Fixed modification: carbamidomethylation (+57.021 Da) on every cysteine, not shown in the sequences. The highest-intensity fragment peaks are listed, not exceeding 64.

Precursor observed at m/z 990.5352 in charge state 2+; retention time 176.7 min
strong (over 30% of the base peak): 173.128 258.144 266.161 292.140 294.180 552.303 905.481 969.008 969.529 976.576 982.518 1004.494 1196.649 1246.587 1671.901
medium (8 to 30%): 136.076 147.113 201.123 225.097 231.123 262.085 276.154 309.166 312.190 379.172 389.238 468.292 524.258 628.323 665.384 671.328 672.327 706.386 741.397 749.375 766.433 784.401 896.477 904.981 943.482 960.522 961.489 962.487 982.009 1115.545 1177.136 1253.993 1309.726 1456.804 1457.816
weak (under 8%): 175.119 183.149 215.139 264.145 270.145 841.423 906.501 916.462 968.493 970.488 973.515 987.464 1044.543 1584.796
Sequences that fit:
1. (carb)-KHSQFIGYPITLYLEK (0.50)
2. (carb)-KHSQFLGYPITLYLEK (0.50)
Mass alone cannot separate the I and L versions.
Observed mass: 1979.056 Da
Peak assignments for the leading candidate: 136.076 (imm(Y)), 147.113 (y1), 215.139 (int. IT), 225.097 (int. HS), 258.144 (y2-H2O), 276.154 (y2), 292.140 (b2-NH3), 294.180 (int. PIT-H2O), 309.166 (b2), 312.190 (int. PIT), 379.172 (b3-NH3), 389.238 (y3), 524.258 (b4), 552.303 (y4), 665.384 (y5), 671.328 (b5), 766.433 (y6), 784.401 (b6), 841.423 (b7), 896.477 (y15-NH3^2+), 904.981 (y15^2+), 905.481 (y15^2+ isotope), 976.576 (y8), 982.009 (precursor-NH3^2+), 987.464 (b8-NH3), 1004.494 (b8), 1196.649 (y10), 1309.726 (y11), 1456.804 (y12), 1457.816 (y12 isotope), 1671.901 (y14)

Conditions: The sample derives from Homo sapiens. The sample: strain: LoVo. Proteins were subjected to digestion with trypsin. The peptide ions were fragmented by HCD.